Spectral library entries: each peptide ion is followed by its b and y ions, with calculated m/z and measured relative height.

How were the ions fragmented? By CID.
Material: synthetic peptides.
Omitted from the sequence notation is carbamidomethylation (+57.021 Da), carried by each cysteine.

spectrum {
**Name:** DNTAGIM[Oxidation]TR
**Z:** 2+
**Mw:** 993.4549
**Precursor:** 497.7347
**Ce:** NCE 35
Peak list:
Masse 175.119, Int. 0.020 y1
Masse 230.077, Int. 0.170 b2
Masse 276.167, Int. 0.100 y2
Masse 331.125, Int. 0.200 b3
Masse 332.676, Int. 0.020 y6++
Masse 383.200, Int. 0.070 y7++
Masse 402.162, Int. 0.280 b4
Masse 423.202, Int. 0.400 y3
Masse 440.221, Int. 0.040 y8++
Masse 459.183, Int. 0.070 b5
Masse 536.286, Int. 0.130 y4
Masse 572.267, Int. 0.110 b6
Masse 593.308, Int. 1.000 y5
Masse 664.345, Int. 0.480 y6
Masse 719.303, Int. 0.040 b7
Masse 765.392, Int. 0.270 y7
Masse 820.351, Int. 0.020 b8
}

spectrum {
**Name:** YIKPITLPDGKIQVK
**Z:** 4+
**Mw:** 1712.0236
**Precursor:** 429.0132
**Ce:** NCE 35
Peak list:
Masse 147.113, Int. 0.010 y1
Masse 187.624, Int. 0.020 y3++
Masse 277.155, Int. 0.090 b2
Masse 295.512, Int. 0.320 y8+++
Masse 308.213, Int. 0.030 y5++
Masse 333.206, Int. 0.040 y9+++
Masse 336.724, Int. 0.830 y6++
Masse 358.721, Int. 0.070 b6++
Masse 366.889, Int. 0.020 y10+++
Masse 394.237, Int. 0.040 y7++
Masse 415.263, Int. 0.080 b7++
Masse 436.934, Int. 0.010 y12+++
Masse 442.764, Int. 1.000 y8++
Masse 479.633, Int. 0.230 y13+++
Masse 487.324, Int. 0.050 y4
Masse 499.306, Int. 0.180 y9++
Masse 517.327, Int. 0.090 y14+++
Masse 521.303, Int. 0.080 b9++
Masse 522.980, Int. 0.020 b14+++
Masse 549.813, Int. 0.230 b10++
Masse 615.386, Int. 0.030 b5
Masse 654.898, Int. 0.070 y12++
Masse 672.440, Int. 0.040 y6
Masse 716.434, Int. 0.120 b6
Masse 718.945, Int. 0.010 y13++
Masse 829.518, Int. 0.150 b7
}

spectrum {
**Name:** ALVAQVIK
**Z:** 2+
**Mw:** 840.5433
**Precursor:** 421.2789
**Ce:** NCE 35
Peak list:
Masse 147.113, Int. 0.040 y1
Masse 185.128, Int. 0.310 b2
Masse 260.197, Int. 0.030 y2
Masse 284.197, Int. 0.110 b3
Masse 329.218, Int. 0.110 y6++
Masse 355.234, Int. 0.030 b4
Masse 359.265, Int. 0.020 y3
Masse 385.760, Int. 0.050 y7++
Masse 483.293, Int. 0.010 b5
Masse 487.324, Int. 0.050 y4
Masse 558.361, Int. 0.350 y5
Masse 582.361, Int. 0.030 b6
Masse 657.429, Int. 1.000 y6
Masse 695.445, Int. 0.100 b7
}

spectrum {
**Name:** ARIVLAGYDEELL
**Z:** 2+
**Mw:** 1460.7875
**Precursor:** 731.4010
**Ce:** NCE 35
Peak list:
Masse 245.186, Int. 0.050 y2
Masse 341.230, Int. 0.030 b3
Masse 374.229, Int. 0.040 y3
Masse 440.298, Int. 0.110 b4
Masse 480.269, Int. 0.020 b9++
Masse 503.271, Int. 0.040 y4
Masse 544.790, Int. 0.030 b10++
Masse 553.382, Int. 0.180 b5
Masse 609.312, Int. 0.630 b11++
Masse 618.298, Int. 0.080 y5
Masse 624.419, Int. 0.190 b6
Masse 665.854, Int. 1.000 b12++
Masse 681.441, Int. 0.080 b7
Masse 695.882, Int. 0.050 y12++
Masse 781.361, Int. 0.020 y6
Masse 838.383, Int. 0.100 y7
Masse 844.504, Int. 0.190 b8
Masse 909.420, Int. 0.120 y8
Masse 959.531, Int. 0.060 b9
Masse 1022.504, Int. 0.120 y9
Masse 1088.573, Int. 0.060 b10
Masse 1217.616, Int. 0.290 b11
Masse 1234.656, Int. 0.030 y11
Masse 1330.700, Int. 0.030 b12
}

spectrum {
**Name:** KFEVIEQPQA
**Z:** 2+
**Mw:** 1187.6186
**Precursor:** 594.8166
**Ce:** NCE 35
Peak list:
Masse 218.114, Int. 0.040 y2
Masse 276.171, Int. 0.020 b2
Masse 315.166, Int. 0.780 y3
Masse 405.213, Int. 0.070 b3
Masse 437.737, Int. 0.020 b7++
Masse 443.225, Int. 0.250 y4
Masse 486.263, Int. 0.060 b8++
Masse 504.282, Int. 0.390 b4
Masse 550.293, Int. 0.670 b9++
Masse 572.267, Int. 0.400 y5
Masse 617.366, Int. 0.660 b5
Masse 685.352, Int. 0.310 y6
Masse 746.408, Int. 0.450 b6
Masse 784.420, Int. 0.060 y7
Masse 874.467, Int. 1.000 b7
Masse 913.463, Int. 0.020 y8
Masse 971.520, Int. 0.070 b8
}

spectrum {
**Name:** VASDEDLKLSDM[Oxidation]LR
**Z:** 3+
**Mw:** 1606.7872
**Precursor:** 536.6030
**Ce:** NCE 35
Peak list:
Masse 171.113, Int. 0.030 b2
Masse 435.238, Int. 0.040 y3
Masse 496.284, Int. 0.090 y8++
Masse 553.797, Int. 0.010 y9++
Masse 587.285, Int. 0.020 b11++
Masse 617.241, Int. 0.020 b6
Masse 618.319, Int. 0.040 y10++
Masse 637.297, Int. 0.010 y5
Masse 675.832, Int. 0.040 y11++
Masse 719.348, Int. 1.000 y12++
Masse 754.867, Int. 0.220 y13++
}

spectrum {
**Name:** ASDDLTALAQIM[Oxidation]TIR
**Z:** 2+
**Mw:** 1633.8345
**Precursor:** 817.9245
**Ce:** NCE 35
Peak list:
Masse 288.203, Int. 0.026 y2
Masse 389.130, Int. 0.184 b4
Masse 502.214, Int. 0.066 b5
Masse 536.286, Int. 0.290 y4
Masse 567.321, Int. 0.039 y10++
Masse 603.262, Int. 0.092 b6
Masse 649.370, Int. 0.329 y5
Masse 674.299, Int. 0.171 b7
Masse 777.429, Int. 0.605 y6
Masse 782.406, Int. 0.026 y14++
Masse 787.383, Int. 0.513 b8
Masse 848.466, Int. 1.000 y7
Masse 858.420, Int. 0.263 b9
Masse 961.550, Int. 0.447 y8
Masse 986.479, Int. 0.158 b10
Masse 1032.587, Int. 0.276 y9
Masse 1099.563, Int. 0.224 b11
Masse 1133.635, Int. 0.263 y10
Masse 1246.598, Int. 0.211 b12
Masse 1347.646, Int. 0.039 b13
Masse 1460.730, Int. 0.118 b14
}

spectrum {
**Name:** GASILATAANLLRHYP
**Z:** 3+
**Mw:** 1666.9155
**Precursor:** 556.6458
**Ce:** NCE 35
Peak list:
Masse 216.098, Int. 0.010 b3
Masse 329.182, Int. 0.030 b4
Masse 442.266, Int. 0.070 b5
Masse 456.756, Int. 0.010 y7++
Masse 492.275, Int. 0.030 y8++
Masse 513.303, Int. 0.040 b6
Masse 527.793, Int. 0.070 y9++
Masse 578.317, Int. 0.190 y10++
Masse 613.836, Int. 0.380 y11++
Masse 614.351, Int. 0.320 b7
Masse 670.378, Int. 1.000 y12++
Masse 726.920, Int. 0.140 y13++
Masse 770.436, Int. 0.590 y14++
}

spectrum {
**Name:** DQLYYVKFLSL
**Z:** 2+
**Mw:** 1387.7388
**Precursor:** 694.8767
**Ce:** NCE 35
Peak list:
Masse 219.134, Int. 0.210 y2
Masse 244.093, Int. 0.240 b2
Masse 332.218, Int. 0.030 y3
Masse 357.177, Int. 0.390 b3
Masse 479.286, Int. 0.120 y4
Masse 520.240, Int. 0.290 b4
Masse 529.271, Int. 0.040 b8++
Masse 573.334, Int. 0.040 y9++
Masse 585.813, Int. 0.180 b9++
Masse 607.381, Int. 0.690 y5
Masse 629.329, Int. 0.620 b10++
Masse 637.363, Int. 0.030 y10++
Masse 683.304, Int. 0.150 b5
Masse 706.450, Int. 0.370 y6
Masse 782.372, Int. 0.560 b6
Masse 869.513, Int. 0.930 y7
Masse 910.467, Int. 0.130 b7
Masse 1032.576, Int. 0.650 y8
Masse 1057.535, Int. 0.160 b8
Masse 1145.661, Int. 0.300 y9
Masse 1170.619, Int. 1.000 b9
Masse 1257.651, Int. 0.070 b10
}

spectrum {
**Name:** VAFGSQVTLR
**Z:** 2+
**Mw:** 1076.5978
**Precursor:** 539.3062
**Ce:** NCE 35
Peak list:
Masse 171.113, Int. 0.060 b2
Masse 175.119, Int. 0.040 y1
Masse 288.203, Int. 0.060 y2
Masse 318.181, Int. 0.050 b3
Masse 352.208, Int. 0.010 y6++
Masse 375.203, Int. 0.030 b4
Masse 389.251, Int. 0.160 y3
Masse 454.253, Int. 1.000 y8++
Masse 462.235, Int. 0.020 b5
Masse 488.319, Int. 0.110 y4
Masse 489.772, Int. 0.090 y9++
Masse 590.293, Int. 0.040 b6
Masse 616.378, Int. 0.080 y5
Masse 689.362, Int. 0.070 b7
Masse 703.410, Int. 0.130 y6
Masse 760.431, Int. 0.260 y7
Masse 790.409, Int. 0.030 b8
Masse 903.493, Int. 0.030 b9
Masse 907.500, Int. 0.250 y8
Masse 978.537, Int. 0.020 y9
}

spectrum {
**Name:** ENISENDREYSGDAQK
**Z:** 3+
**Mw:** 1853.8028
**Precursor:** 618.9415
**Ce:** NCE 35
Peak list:
Masse 244.093, Int. 0.040 b2
Masse 303.148, Int. 0.020 y6++
Masse 346.208, Int. 0.020 y3
Masse 357.177, Int. 0.020 b3
Masse 384.680, Int. 0.050 y7++
Masse 461.235, Int. 0.010 y4
Masse 518.257, Int. 0.130 y5
Masse 527.252, Int. 0.030 y9++
Masse 573.251, Int. 0.020 b5
Masse 584.765, Int. 0.080 y10++
Masse 605.289, Int. 0.250 y6
Masse 625.768, Int. 0.020 b10++
Masse 641.787, Int. 0.340 y11++
Masse 669.284, Int. 0.020 b11++
Masse 697.795, Int. 0.040 b12++
Masse 706.308, Int. 0.260 y12++
Masse 749.824, Int. 1.000 y13++
Masse 768.352, Int. 0.080 y7
Masse 806.366, Int. 0.170 y14++
Masse 854.856, Int. 0.020 b15++
Masse 863.387, Int. 0.010 y15++
Masse 897.395, Int. 0.020 y8
}

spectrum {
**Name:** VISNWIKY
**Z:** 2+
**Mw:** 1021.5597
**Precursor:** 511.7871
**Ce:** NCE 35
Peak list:
Masse 182.081, Int. 0.220 y1
Masse 213.160, Int. 0.240 b2
Masse 300.192, Int. 0.030 b3
Masse 310.176, Int. 0.210 y2
Masse 405.711, Int. 0.020 y6++
Masse 414.235, Int. 0.020 b4
Masse 421.250, Int. 0.070 b7++
Masse 423.260, Int. 0.070 y3
Masse 462.253, Int. 0.010 y7++
Masse 600.314, Int. 0.070 b5
Masse 609.340, Int. 0.030 y4
Masse 713.398, Int. 0.230 b6
Masse 723.382, Int. 0.040 y5
Masse 810.414, Int. 1.000 y6
Masse 841.493, Int. 0.190 b7
Masse 923.499, Int. 0.030 y7
}

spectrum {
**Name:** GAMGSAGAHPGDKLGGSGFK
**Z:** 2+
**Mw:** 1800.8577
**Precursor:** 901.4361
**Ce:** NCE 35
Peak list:
Masse 351.203, Int. 0.010 y3
Masse 404.160, Int. 0.040 b5
Masse 438.235, Int. 0.020 y4
Masse 447.698, Int. 0.010 b11++
Masse 475.197, Int. 0.050 b6
Masse 495.256, Int. 0.050 y5
Masse 531.783, Int. 0.030 y11++
Masse 532.218, Int. 0.020 b7
Masse 552.278, Int. 0.110 y6
Masse 600.312, Int. 0.010 y12++
Masse 603.255, Int. 0.030 b8
Masse 635.831, Int. 0.020 y13++
Masse 654.312, Int. 0.020 b15++
Masse 664.341, Int. 0.060 y14++
Masse 665.362, Int. 0.090 y7
Masse 682.822, Int. 0.050 b16++
Masse 699.860, Int. 0.070 y15++
Masse 726.338, Int. 0.050 b17++
Masse 740.314, Int. 0.520 b9
Masse 743.376, Int. 0.070 y16++
Masse 771.887, Int. 0.190 y17++
Masse 793.457, Int. 0.400 y8
Masse 828.383, Int. 0.220 b19++
Masse 837.367, Int. 0.600 b10
Masse 872.925, Int. 0.120 y19++
Masse 894.389, Int. 0.070 b11
Masse 965.505, Int. 0.080 y10
Masse 1009.416, Int. 0.350 b12
Masse 1062.558, Int. 1.000 y11
Masse 1137.511, Int. 0.060 b13
Masse 1199.617, Int. 0.300 y12
Masse 1250.595, Int. 0.050 b14
Masse 1270.654, Int. 0.070 y13
Masse 1307.616, Int. 0.020 b15
Masse 1327.675, Int. 0.110 y14
Masse 1364.638, Int. 0.030 b16
Masse 1398.712, Int. 0.030 y15
Masse 1451.670, Int. 0.030 b17
Masse 1485.745, Int. 0.040 y16
Masse 1508.691, Int. 0.020 b18
Masse 1542.766, Int. 0.040 y17
Masse 1655.760, Int. 0.030 b19
}

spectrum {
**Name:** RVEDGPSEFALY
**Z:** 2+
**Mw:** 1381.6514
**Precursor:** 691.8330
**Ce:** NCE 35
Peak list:
Masse 295.165, Int. 0.080 y2
Masse 366.202, Int. 0.010 y3
Masse 385.219, Int. 0.020 b3
Masse 500.246, Int. 0.040 b4
Masse 509.235, Int. 0.050 b9++
Masse 513.271, Int. 0.040 y4
Masse 544.754, Int. 0.390 b10++
Masse 601.296, Int. 1.000 b11++
Masse 741.353, Int. 0.010 b7
Masse 870.395, Int. 0.080 b8
Masse 1017.464, Int. 0.060 b9
Masse 1088.501, Int. 0.240 b10
Masse 1201.585, Int. 0.050 b11
}